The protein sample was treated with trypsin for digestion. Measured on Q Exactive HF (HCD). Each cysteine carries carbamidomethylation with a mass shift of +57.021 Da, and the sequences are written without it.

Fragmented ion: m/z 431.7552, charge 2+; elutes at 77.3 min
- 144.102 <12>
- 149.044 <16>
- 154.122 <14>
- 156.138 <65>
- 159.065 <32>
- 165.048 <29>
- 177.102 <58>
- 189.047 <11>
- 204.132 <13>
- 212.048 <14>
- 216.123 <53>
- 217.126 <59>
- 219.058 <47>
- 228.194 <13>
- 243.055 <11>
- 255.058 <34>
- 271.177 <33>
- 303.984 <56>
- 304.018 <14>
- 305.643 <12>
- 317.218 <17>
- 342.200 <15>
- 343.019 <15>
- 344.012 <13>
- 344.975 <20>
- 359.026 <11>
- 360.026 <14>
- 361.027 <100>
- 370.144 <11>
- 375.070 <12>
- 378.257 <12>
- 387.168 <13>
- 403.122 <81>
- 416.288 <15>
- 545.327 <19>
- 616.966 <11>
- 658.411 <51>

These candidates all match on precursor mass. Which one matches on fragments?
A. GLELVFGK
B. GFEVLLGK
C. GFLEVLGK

C - GFLEVLGK. b and y ion matches: 1 for A, 3 for B and 5 for C.

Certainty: high, 99%
What each peak is: 177.102 is a2 | 658.411 is y6 | 545.327 is y5 | 317.218 is y3 | 416.288 is y4 | 204.132 is y2